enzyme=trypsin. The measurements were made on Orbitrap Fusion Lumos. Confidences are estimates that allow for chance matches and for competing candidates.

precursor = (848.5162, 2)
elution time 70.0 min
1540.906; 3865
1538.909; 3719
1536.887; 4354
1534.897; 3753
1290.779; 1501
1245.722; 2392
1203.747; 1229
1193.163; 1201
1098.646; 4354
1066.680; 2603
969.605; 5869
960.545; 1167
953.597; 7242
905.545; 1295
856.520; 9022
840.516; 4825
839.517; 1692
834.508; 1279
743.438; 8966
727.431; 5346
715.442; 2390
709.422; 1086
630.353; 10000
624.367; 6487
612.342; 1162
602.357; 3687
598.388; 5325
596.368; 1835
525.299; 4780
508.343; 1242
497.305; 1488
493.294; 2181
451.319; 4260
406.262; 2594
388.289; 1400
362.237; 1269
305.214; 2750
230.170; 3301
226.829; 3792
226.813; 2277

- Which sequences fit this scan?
  - [TMTpro]-TSHILIEFK[TMTpro], confident, 99%

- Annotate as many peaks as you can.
  tag ion at 305.214; b(1) at 406.262; y(1) at 451.319; b(2) at 493.294; y(2) at 598.388; a(3) at 602.357; b(3)-H2O at 612.342; b(3) at 630.353; y(3)-H2O at 709.422; a(4) at 715.442; y(3) at 727.431; b(4) at 743.438; p-H2O²⁺ at 839.517; y(4) at 840.516; b(5) at 856.520; y(5) at 953.597; b(6) at 969.605; y(6) at 1066.680; b(7) at 1098.646; y(7) at 1203.747; b(8) at 1245.722; y(8) at 1290.779

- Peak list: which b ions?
  b1, b2, b3, b4, b5, b6, b7 and b8.

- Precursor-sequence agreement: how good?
  The mass error is -2.2 ppm, as the calculated m/z is 848.5181.